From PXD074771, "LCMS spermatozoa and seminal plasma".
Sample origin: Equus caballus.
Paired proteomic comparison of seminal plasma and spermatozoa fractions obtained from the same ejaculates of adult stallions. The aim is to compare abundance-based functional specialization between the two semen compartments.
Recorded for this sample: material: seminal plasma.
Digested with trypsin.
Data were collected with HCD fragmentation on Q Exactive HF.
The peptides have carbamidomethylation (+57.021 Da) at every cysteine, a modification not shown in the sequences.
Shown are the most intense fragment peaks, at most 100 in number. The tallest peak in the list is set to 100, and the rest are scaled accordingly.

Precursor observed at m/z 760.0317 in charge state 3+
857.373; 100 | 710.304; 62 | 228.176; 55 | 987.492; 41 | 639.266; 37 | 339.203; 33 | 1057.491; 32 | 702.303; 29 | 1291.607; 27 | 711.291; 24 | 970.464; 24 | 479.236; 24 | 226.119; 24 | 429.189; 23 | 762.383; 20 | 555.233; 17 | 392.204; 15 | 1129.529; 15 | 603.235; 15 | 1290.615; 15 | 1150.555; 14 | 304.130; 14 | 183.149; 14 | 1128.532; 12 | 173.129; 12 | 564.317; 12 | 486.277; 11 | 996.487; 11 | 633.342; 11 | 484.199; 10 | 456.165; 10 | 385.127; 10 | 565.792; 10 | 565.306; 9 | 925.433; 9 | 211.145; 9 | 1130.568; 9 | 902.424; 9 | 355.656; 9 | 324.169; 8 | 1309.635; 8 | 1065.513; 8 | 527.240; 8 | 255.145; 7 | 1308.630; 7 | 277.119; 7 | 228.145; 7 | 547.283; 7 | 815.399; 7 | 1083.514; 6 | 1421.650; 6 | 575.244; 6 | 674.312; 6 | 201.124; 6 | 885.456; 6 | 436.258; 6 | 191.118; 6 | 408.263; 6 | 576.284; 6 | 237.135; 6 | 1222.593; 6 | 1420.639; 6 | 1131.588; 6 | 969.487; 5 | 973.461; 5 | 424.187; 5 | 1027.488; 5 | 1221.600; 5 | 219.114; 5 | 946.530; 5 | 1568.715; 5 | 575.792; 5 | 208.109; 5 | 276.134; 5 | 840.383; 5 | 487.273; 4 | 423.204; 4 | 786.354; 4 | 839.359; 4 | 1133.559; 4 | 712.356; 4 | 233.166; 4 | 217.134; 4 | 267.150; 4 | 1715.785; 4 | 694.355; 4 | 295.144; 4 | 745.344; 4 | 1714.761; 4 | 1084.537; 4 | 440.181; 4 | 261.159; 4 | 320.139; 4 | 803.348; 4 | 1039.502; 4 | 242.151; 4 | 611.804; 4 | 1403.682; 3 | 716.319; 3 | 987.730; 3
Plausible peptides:
  GPAPLQFFEYASIFACSHVH | very strong, 99%
Formula: C107H148N26O28S | Calculated monoisotopic mass: 2277.0677 Da | Explained intensity: 67% | Bonds covered: 14 of 19 | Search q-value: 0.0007 | Protein: Metalloproteinase inhibitor 2 (A0A3Q2H3B8) | Taxon: Equus caballus | Specificity: one end was not made by the enzyme | Order not fixed by the main ion series: G1-A3, P4-L5, V19-H20
Identified fragments: 255.145 y2, 392.204 y3, 479.236 y4, 639.266 y5, 320.139 y5++, 710.304 y6, 355.656 y6++, 857.373 y7, 429.189 y7++, 970.464 y8, 1057.491 y9, 1128.532 y10, 1291.607 y11, 1420.639 y12, 1714.761 y14, 226.119 b3, 436.258 b5, 564.317 b6, 987.492 b9, 1150.555 b10, 1221.600 b11, 1308.630 b12, 237.135 y2-H2O, 839.359 y7-H2O, 208.109 b3-H2O, 547.283 b6-NH3, 694.355 b7-NH3, 969.487 b9-H2O, 1290.615 b12-H2O, 1403.682 b13-H2O, 408.263 a5, 173.129 internal SI-CO, 183.149 internal PL-CO, 191.118 internal FA-CO, 201.124 internal SI, 211.145 internal PL, 219.114 internal FA, 233.166 internal IF-CO, 242.151 internal LQ, 261.159 internal IF, 267.150 internal FF-CO, 276.134 internal QF, 277.119 internal FE, 295.144 internal FF, 324.169 internal SHV, 339.203 internal PLQ, 385.127 internal CSH, 423.204 internal QFF, 424.187 internal FFE, 440.181 internal FEY, 456.165 internal ACSH, 484.199 internal CSHV, 633.342 internal PLQFF, 762.383 internal PLQFFE, 1129.529 y10 isotope, 1309.635 b12 isotope, 1421.650 y12 isotope